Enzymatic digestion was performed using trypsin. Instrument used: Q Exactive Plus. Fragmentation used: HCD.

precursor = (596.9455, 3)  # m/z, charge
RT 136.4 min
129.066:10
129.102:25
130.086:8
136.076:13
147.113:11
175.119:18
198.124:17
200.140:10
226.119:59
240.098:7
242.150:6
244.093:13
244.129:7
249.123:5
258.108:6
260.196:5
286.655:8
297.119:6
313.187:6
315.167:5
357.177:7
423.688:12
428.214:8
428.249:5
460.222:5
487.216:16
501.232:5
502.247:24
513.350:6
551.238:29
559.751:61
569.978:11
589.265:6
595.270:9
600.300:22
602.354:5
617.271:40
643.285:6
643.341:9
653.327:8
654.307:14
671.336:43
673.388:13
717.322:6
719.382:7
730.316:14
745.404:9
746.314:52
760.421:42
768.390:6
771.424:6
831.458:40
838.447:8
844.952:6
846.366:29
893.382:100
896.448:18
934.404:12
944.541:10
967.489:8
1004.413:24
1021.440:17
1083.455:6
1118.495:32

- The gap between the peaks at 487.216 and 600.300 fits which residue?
  The step is 113.084; leucine or isoleucine (L/I) has residue mass 113.084 and matches it.

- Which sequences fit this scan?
  DKDQLAPQFEDC(+125.05)VR
Estimated probability: 99%

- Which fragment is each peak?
  y6 893.382; y8 2+ 559.751; b2-H2O 226.119; y5 746.314; b6 671.336; y4 617.271; y8 1118.495; y8-NH3 2+ 551.238; y7-NH3 1004.413; y3 502.247; b5 600.300; b8 896.448; y1 175.119; y7 1021.440; b4 487.216; b6-NH3 654.307; internal-DQ 244.093; a6 643.341; y9 2+ 595.270; b6-H2O 653.327; internal-DQLA 428.214; b2 244.129; internal-DQL 357.177; b7 768.390
Likely interfering peptide: IQAM(+15.99)EQELASANDLLK, 3+, precursor 597.30. Ions: y1 147.113; b2 242.150; y2 260.196; b3 313.187; b4 460.222; b5 589.265; y5 602.354; y6 673.388; b6 717.322; y7 760.421; y8 831.458; b7 846.366; y9 944.541